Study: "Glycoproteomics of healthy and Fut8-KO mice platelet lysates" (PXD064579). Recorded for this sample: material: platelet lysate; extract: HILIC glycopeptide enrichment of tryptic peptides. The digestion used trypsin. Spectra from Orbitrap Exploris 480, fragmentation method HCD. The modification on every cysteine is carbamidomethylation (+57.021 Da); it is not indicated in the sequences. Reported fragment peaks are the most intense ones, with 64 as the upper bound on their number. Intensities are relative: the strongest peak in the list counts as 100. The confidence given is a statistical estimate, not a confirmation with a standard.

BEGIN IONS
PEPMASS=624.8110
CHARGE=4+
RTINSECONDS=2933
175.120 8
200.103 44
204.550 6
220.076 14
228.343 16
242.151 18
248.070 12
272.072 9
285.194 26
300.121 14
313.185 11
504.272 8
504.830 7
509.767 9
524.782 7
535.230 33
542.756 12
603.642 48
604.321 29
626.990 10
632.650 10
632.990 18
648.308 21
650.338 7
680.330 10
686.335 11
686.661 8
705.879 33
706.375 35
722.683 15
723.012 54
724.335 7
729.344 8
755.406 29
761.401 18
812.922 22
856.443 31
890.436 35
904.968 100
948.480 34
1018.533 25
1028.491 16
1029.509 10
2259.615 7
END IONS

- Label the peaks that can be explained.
  175.120 = y1 +R; 535.230 = y4 +ECA; 648.308 = y5 +I; 761.401 = y6 +L; 890.436 = y7 +E; 1018.533 = y8 +K; 509.767 = y8²⁺; 705.879 = y11²⁺ +YTK; 755.406 = y12²⁺ +V; 812.922 = y13²⁺ +D; 856.443 = y14²⁺ +S; 904.968 = y15²⁺ +P; 603.642 = y15³⁺; 948.480 = y16²⁺ +S; 632.650 = y16³⁺; 1028.491 = y17²⁺ +C; 200.103 = b3 +AGA; 313.185 = b4 +L; 285.194 = a4; 220.076 = int CS-CO; 242.151 = int LQ; 248.070 = int CS; 300.121 = int PSD; 632.990 = y16³⁺ isotope; 706.375 = y11²⁺ isotope

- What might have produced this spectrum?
    AGALQCSPSDVYTKKELIECAR - 99%

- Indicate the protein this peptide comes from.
  Talin-1 (Tln1, P26039), residues 1934 to 1955.